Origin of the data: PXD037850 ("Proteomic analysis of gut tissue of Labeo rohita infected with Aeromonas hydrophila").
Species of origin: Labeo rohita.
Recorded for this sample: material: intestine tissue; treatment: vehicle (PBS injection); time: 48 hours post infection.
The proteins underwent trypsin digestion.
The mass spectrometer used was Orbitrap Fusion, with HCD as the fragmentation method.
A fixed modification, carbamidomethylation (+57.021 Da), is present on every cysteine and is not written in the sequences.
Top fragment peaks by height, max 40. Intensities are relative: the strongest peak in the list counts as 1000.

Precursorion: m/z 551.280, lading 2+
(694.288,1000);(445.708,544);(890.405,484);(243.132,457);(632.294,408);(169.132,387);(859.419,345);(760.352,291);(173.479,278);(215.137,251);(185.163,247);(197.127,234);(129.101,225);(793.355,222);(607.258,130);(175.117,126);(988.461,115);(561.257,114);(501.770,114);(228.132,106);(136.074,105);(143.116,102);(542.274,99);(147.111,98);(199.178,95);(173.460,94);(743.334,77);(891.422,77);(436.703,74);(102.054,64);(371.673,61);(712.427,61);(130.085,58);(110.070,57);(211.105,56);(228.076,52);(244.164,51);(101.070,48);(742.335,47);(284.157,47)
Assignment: LEVQAEQER, probability 0.99
Formula: C45H76N14O18
Calculated mass: 1100.5462 Da
Matched intensity: 32%
Cleavages seen: 6 of 8
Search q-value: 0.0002
Source protein: Pinin (H4Q32_010852, A0ABQ8LU79)
Precursor neutral mass: 1100.545 Da
Stretches of unproven order: E6-E8
Annotation:
(694.288,1000) (n/a);(445.708,544) (n/a);(890.405,484) (n/a);(243.132,457) (b2);(632.294,408) (y5);(169.132,387) (n/a);(859.419,345) (y7);(760.352,291) (y6);(173.479,278) (n/a);(215.137,251) (a2);(185.163,247) (n/a);(197.127,234) (n/a);(129.101,225) (n/a);(793.355,222) (n/a);(607.258,130) (n/a);(175.117,126) (y1);(988.461,115) (y8);(561.257,114) (y4);(501.770,114) (n/a);(228.132,106) (n/a);(136.074,105) (n/a);(143.116,102) (n/a);(542.274,99) (precursor-H2O²⁺);(147.111,98) (n/a);(199.178,95) (n/a);(173.460,94) (n/a);(743.334,77) (n/a);(891.422,77) (n/a);(436.703,74) (n/a);(102.054,64) (immonium E);(371.673,61) (y6-H2O²⁺);(712.427,61) (n/a);(130.085,58) (n/a);(110.070,57) (n/a);(211.105,56) (n/a);(228.076,52) (n/a);(244.164,51) (n/a);(101.070,48) (immonium Q);(742.335,47) (y6-H2O);(284.157,47) (n/a)